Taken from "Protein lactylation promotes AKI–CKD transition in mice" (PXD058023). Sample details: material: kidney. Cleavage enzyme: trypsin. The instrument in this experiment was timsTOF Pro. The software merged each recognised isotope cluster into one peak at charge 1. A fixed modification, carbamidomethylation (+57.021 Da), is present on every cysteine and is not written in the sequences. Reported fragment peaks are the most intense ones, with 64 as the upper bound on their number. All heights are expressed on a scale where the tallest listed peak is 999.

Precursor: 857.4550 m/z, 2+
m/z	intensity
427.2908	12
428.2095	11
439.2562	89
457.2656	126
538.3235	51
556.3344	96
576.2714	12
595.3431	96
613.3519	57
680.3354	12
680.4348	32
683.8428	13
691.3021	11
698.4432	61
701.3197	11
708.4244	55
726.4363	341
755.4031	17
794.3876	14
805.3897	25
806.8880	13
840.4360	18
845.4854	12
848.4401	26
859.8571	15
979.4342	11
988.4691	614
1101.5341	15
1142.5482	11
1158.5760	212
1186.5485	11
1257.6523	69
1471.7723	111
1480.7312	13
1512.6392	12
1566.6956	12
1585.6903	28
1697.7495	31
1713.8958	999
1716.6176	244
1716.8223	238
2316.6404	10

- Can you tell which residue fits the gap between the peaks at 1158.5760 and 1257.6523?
  A difference of 99.0763 is observed; it matches valine (V), residue mass 99.0684.

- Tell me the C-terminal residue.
  R (arginine).

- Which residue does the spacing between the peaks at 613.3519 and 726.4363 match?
  Peak-to-peak difference 113.0844; matches leucine or isoleucine (L/I), residue mass 113.0841.

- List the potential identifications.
  ELK(hib)VGIPVTDENGTR
Chance of being right: 90%

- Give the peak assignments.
  427.29,LK(hib)V internal
439.26,b3-H2O
457.27,b3
538.32,b4-H2O
556.33,b4
576.27,y5
595.34,b5-H2O
613.35,b5
691.30,y6
698.44,a6
708.42,b6-H2O
726.44,b6
848.44,parent-H2O 2+
988.47,y9
1158.58,y11
1257.65,y12
1471.77,y13
1713.90,parent